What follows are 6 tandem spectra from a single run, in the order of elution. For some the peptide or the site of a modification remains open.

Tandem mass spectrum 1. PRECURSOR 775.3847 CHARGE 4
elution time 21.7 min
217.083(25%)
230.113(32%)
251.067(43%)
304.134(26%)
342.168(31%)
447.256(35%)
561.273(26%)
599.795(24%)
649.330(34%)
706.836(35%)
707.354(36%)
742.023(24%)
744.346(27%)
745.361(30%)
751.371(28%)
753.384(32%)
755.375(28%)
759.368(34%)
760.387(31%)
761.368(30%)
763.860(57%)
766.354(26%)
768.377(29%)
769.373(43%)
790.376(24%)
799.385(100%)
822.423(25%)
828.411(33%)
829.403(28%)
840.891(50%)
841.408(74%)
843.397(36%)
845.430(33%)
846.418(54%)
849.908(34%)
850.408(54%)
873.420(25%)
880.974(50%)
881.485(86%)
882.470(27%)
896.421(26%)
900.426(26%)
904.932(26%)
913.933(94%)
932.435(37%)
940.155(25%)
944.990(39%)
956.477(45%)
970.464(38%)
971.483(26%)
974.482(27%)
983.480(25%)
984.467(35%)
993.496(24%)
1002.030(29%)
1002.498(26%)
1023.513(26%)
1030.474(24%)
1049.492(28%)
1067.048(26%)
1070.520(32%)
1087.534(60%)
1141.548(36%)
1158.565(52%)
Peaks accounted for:
m/z 447.26: y4
m/z 1087.53: y10
m/z 1158.57: y11 +A
m/z 599.80: b10++
m/z 649.33: b11++ +V
m/z 706.84: b12++ +D
m/z 763.86: b13++ +N
m/z 799.39: b14++ +A
m/z 849.91: b15++ +T
m/z 913.93: b16++ +Q
m/z 970.46: b17++ +L
m/z 984.47: b27+++
m/z 828.41: y8-NH3
m/z 956.48: y9-NH3
m/z 1070.52: y10-NH3
m/z 1141.55: y11-NH3
m/z 790.38: b14-H2O++
m/z 840.89: b15-H2O++
m/z 841.41: b15-NH3++
m/z 904.93: b16-H2O++
m/z 850.41: b15++ 13C
Leading candidate: KQAEQERQEAVDNATQLANQNNGLTQAK at M+1
Conf.: favoured
Next best: KQAEQERQEAVDNATQLANQNN[Deamidated]GLTQAK, outside chance

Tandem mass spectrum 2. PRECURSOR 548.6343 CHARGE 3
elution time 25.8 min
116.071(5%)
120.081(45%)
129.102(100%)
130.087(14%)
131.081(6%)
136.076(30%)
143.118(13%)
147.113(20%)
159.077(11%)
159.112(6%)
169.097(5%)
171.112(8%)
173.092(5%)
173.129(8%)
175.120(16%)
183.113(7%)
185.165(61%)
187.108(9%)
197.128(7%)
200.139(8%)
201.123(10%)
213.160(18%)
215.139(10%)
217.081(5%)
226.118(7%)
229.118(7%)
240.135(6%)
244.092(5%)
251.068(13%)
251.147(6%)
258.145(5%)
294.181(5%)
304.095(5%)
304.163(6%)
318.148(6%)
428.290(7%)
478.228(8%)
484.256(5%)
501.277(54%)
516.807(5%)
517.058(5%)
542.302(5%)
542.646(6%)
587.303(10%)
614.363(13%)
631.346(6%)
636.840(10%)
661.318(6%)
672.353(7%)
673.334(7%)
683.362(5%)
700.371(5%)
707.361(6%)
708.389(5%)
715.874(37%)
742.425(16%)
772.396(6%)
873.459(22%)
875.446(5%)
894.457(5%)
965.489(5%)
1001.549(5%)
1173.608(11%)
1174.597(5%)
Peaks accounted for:
m/z 175.12: y1 +R
m/z 501.28: y4 +PTQ
m/z 251.15: y4++
m/z 614.36: y5 +I
m/z 742.43: y6 +Q
m/z 873.46: y7 +M
m/z 1001.55: y8 +K
m/z 1173.61: y10 +GD
m/z 587.30: y10++
m/z 636.84: y11++ +V
m/z 672.35: y12++ +A
m/z 715.87: y13++ +S
m/z 213.16: b2 +LV
m/z 484.26: y4-NH3
m/z 707.36: y13-NH3++
m/z 185.17: a2
m/z 542.30: prec-H2O+++
m/z 240.14: internal VSA-H2O
m/z 258.15: internal VSA
Leading candidate: LVSAVGDKMQIPTQR at M+1
Conf.: secure
Next best: none in contention

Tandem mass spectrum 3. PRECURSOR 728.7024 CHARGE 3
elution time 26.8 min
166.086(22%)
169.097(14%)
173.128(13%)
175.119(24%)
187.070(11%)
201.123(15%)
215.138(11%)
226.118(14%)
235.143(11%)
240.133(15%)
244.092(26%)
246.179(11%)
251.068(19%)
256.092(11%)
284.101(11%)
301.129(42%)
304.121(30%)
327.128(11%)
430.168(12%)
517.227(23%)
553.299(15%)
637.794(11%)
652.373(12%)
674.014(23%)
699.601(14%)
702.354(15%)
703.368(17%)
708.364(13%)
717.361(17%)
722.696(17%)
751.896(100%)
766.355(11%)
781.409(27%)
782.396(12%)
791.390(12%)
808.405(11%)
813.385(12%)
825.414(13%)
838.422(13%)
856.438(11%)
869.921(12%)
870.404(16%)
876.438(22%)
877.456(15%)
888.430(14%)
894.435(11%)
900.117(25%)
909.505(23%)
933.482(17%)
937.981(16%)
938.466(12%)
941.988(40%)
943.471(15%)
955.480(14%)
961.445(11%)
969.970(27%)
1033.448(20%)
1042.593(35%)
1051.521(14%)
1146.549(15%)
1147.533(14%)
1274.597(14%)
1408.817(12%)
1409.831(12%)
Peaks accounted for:
m/z 246.18: y2 +VK
m/z 553.30: y5 +SGY
m/z 652.37: y6 +V
m/z 781.41: y7 +E
m/z 909.51: y8 +K
m/z 877.46: y15++
m/z 941.99: y16++ +E
m/z 674.01: y17+++ +H
m/z 301.13: b2 +YH
m/z 430.17: b3 +E
m/z 1033.45: b8
m/z 517.23: b8++
m/z 1146.55: b9 +I
m/z 1274.60: b10 +Q
m/z 637.79: b10++
m/z 766.36: b12++ +KE
m/z 933.48: y16-NH3++
m/z 722.70: prec-NH3+++
Leading candidate: YHEGRFNEIQKEVSGYVK at M+1
Conf.: secure
Next best: none in contention

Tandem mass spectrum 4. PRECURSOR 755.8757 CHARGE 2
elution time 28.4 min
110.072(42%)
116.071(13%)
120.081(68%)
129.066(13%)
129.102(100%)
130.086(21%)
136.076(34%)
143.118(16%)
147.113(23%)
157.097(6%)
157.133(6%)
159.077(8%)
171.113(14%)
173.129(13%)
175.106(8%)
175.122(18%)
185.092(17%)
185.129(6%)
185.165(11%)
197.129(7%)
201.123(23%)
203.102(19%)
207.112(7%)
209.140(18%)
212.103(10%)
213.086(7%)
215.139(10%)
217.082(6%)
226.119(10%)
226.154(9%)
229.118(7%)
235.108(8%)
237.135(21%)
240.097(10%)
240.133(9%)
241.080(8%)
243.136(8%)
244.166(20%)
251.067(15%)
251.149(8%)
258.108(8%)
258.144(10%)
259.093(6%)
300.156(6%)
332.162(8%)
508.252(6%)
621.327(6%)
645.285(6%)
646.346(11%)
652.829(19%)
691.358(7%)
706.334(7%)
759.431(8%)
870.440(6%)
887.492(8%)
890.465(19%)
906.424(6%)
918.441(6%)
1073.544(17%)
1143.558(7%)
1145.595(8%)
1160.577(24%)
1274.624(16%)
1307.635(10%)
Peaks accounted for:
m/z 147.11: y1 +K
m/z 646.35: y5
m/z 759.43: y6 +I
m/z 887.49: y7 +Q
m/z 1073.54: y9 +GE
m/z 1160.58: y10 +S
m/z 1307.64: y11 +F
m/z 203.10: b2 +TT
m/z 129.10: y1-H2O
m/z 130.09: y1-NH3
m/z 258.14: y2-H2O
m/z 870.44: y7-NH3
m/z 1143.56: y10-NH3
m/z 185.09: b2-H2O
m/z 332.16: b3-H2O
m/z 175.11: a2
m/z 120.08: imm(F)
Leading candidate: TTFSGEQIEQLEK at M+1
Conf.: secure
Next best: none in contention

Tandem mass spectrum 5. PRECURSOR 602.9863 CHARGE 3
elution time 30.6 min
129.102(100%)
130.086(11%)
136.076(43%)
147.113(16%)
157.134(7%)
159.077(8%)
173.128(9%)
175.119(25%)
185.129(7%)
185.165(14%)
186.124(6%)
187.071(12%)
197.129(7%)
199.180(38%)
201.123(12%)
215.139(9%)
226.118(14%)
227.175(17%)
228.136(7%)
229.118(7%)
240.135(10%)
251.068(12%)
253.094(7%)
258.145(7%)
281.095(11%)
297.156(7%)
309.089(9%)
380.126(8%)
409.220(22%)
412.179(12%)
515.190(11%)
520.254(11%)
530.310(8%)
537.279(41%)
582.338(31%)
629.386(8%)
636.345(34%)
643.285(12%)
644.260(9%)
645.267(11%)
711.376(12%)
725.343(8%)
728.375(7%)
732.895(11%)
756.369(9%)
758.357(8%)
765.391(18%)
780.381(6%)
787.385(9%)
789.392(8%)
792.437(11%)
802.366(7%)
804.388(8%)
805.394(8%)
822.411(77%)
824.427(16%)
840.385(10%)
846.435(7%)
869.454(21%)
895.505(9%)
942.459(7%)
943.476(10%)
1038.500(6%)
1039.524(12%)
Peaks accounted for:
m/z 175.12: y1 +R
m/z 409.22: y3 +SF
m/z 537.28: y4 +Q
m/z 636.35: y5 +V
m/z 765.39: y6 +E
m/z 822.41: y7 +G
m/z 1038.50: y9 +CI
m/z 725.34: y13++
m/z 789.39: y14++ +K
m/z 227.18: b2 +IL
m/z 869.45: b8
m/z 520.25: y4-NH3
m/z 780.38: y14-H2O++
m/z 199.18: a2
m/z 297.16: internal PQA
m/z 515.19: internal PQADC
Leading candidate: ILKPQADCIGEVQSFR at M+3
Conf.: probable
Next best: none in contention

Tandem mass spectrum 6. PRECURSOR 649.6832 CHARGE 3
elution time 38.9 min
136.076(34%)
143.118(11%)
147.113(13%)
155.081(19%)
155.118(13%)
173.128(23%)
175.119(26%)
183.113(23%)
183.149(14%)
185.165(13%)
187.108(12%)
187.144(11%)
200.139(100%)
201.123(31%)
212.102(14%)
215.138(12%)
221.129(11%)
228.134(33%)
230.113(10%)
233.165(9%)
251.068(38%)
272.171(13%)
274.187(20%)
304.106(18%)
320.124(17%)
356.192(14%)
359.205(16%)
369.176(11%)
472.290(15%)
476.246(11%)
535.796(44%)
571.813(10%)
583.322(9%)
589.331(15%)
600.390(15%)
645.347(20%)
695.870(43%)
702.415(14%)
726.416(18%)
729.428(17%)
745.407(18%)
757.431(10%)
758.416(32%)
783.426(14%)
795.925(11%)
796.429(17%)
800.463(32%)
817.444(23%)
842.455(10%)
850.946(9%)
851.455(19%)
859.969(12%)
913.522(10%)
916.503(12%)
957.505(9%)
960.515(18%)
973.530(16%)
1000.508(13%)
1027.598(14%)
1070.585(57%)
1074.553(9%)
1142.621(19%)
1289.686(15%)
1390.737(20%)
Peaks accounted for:
m/z 175.12: y1 +R
m/z 272.17: y2 +P
m/z 359.21: y3 +S
m/z 472.29: y4 +L
m/z 600.39: y5 +K
m/z 729.43: y6 +E
m/z 800.46: y7 +A
m/z 1027.60: y9 +NL
m/z 1142.62: y10 +D
m/z 571.81: y10++
m/z 1289.69: y11 +F
m/z 645.35: y11++
m/z 1390.74: y12 +T
m/z 695.87: y12++
m/z 745.41: y13++ +V
m/z 795.93: y14++ +T
m/z 859.97: y15++ +Q
m/z 916.50: y16++ +L
m/z 228.13: b2 +NL
m/z 356.19: b3 +Q
m/z 783.43: y7-NH3
m/z 850.95: y15-H2O++
m/z 851.46: y15-NH3++
m/z 200.14: a2
m/z 173.13: internal TV-CO
m/z 183.11: internal TV-H2O
m/z 201.12: internal TV
m/z 212.10: internal QT-H2O
m/z 230.11: internal QT
m/z 796.43: y14++ 13C
Leading candidate: NLQTVTFDNLAEKLSPR at M+1
Conf.: secure
Next best: none in contention

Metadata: Organism of origin: Pocillopora acuta. The digesting enzyme was trypsin. The mass spectrometer used was Q Exactive HF, with HCD as the fragmentation method.